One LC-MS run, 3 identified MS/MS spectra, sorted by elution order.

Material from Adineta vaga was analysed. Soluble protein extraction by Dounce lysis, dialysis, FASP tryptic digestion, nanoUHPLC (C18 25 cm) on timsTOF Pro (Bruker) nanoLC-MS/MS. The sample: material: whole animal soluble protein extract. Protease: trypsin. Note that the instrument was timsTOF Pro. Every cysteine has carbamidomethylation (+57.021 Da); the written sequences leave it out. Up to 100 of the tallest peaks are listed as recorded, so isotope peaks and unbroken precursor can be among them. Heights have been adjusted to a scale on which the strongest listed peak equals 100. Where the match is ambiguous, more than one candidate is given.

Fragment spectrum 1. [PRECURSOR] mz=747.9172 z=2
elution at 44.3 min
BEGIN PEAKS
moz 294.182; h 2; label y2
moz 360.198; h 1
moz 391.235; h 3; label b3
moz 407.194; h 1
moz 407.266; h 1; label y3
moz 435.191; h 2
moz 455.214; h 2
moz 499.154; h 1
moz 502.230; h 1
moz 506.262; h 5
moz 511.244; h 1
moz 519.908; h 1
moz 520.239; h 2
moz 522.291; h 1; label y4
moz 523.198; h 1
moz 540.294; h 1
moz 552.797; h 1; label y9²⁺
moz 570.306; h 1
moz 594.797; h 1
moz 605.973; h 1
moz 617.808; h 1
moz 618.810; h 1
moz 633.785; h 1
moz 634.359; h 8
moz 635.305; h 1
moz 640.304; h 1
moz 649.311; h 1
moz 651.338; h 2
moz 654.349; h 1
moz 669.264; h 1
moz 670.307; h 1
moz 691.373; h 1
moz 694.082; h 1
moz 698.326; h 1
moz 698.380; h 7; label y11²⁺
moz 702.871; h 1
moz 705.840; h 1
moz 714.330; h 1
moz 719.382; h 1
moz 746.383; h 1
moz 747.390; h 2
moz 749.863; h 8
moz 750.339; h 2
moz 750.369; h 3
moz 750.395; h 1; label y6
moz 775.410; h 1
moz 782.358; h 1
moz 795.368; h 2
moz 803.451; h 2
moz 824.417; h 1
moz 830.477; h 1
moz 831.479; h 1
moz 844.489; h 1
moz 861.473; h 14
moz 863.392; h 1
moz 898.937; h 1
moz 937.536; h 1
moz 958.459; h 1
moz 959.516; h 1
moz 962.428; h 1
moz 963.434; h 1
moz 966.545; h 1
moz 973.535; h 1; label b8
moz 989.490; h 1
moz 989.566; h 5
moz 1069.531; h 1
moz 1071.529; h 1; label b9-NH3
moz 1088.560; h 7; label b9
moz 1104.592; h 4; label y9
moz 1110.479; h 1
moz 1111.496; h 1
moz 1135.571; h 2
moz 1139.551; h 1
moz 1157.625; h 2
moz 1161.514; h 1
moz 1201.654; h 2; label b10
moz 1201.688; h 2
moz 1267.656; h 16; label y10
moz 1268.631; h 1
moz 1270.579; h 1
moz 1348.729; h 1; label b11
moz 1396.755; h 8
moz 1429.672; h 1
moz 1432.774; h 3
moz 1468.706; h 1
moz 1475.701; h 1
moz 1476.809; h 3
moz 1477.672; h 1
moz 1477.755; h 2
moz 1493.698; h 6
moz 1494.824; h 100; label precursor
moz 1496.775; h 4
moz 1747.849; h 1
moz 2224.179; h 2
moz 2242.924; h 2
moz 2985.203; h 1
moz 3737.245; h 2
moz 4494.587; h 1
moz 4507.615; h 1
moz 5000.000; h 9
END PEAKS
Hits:
  VKYEKPLDDIFK (0.99)
Bond coverage: 8 of 11 | Neutral mass: 1493.820 Da

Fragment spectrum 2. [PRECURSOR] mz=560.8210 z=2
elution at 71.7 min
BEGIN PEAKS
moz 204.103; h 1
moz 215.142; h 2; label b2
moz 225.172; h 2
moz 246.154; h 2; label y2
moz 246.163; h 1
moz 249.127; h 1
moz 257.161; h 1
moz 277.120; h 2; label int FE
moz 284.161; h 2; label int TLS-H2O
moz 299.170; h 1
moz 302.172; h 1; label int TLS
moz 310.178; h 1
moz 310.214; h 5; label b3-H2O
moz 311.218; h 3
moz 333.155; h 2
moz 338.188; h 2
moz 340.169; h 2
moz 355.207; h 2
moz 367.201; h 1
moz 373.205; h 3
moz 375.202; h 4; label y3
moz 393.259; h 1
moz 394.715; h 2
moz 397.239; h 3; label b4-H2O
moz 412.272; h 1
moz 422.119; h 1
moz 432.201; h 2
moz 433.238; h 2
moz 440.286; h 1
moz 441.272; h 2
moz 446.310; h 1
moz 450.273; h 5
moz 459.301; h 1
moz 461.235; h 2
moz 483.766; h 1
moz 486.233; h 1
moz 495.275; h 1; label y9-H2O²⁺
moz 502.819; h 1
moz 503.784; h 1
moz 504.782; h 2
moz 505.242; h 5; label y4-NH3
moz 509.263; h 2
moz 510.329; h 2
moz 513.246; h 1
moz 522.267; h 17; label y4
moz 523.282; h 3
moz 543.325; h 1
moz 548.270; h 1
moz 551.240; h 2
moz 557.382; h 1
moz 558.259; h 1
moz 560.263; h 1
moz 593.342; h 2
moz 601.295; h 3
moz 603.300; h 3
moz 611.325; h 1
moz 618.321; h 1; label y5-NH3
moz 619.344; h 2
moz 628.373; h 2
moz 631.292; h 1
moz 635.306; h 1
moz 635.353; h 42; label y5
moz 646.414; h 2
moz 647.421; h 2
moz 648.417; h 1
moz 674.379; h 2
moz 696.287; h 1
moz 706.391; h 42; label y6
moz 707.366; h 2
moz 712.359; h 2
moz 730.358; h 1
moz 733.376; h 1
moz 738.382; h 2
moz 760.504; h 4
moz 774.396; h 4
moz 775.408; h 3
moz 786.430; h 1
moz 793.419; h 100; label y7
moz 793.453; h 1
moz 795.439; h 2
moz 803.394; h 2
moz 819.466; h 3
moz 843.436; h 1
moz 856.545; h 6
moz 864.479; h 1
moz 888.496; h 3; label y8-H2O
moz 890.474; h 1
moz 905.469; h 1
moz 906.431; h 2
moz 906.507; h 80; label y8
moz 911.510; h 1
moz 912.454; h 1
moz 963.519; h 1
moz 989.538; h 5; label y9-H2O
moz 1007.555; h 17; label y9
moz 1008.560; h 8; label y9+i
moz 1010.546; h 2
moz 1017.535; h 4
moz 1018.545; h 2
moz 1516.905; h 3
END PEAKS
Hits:
  LTLSALFEAR (0.98)
Bond coverage: 8 of 9 | Neutral mass: 1119.627 Da

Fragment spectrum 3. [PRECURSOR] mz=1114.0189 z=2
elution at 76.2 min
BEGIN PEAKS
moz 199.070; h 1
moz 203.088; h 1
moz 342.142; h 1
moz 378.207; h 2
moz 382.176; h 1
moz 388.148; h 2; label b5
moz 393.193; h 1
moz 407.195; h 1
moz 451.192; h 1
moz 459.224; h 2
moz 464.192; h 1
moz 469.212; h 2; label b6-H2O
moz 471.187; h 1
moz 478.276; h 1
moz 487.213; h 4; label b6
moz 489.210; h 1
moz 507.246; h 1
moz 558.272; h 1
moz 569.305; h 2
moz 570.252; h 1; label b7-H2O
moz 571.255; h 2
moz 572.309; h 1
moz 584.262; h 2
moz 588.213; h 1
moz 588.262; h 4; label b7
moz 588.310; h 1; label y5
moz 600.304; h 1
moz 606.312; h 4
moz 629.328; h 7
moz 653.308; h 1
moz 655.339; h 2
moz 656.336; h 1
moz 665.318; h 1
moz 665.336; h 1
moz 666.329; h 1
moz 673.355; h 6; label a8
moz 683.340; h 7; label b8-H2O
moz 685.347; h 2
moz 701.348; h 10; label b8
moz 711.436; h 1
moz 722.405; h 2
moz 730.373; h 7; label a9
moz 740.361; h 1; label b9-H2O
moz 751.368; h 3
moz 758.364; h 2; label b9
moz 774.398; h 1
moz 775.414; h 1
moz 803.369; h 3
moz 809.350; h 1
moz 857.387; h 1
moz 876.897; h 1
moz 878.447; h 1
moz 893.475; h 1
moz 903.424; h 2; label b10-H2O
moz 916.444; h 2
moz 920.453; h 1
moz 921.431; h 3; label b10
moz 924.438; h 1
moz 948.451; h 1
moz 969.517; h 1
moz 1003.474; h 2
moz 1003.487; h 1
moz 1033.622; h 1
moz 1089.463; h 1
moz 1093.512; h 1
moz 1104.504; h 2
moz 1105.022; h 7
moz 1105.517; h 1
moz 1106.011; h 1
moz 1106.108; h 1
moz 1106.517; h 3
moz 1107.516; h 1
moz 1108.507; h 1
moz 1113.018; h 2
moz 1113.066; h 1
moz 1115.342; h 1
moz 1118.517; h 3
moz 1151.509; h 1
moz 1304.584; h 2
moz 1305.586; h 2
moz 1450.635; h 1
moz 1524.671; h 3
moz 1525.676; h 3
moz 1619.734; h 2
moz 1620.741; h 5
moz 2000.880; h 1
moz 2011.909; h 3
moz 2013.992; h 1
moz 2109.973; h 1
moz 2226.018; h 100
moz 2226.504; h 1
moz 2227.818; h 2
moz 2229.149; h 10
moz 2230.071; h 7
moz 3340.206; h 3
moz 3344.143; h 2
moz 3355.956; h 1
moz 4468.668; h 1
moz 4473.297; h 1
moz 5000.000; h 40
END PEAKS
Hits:
  GGGSEVTIGYWDSWSGPTENK (0.90)
Bond coverage: 7 of 20 | Neutral mass: 2226.023 Da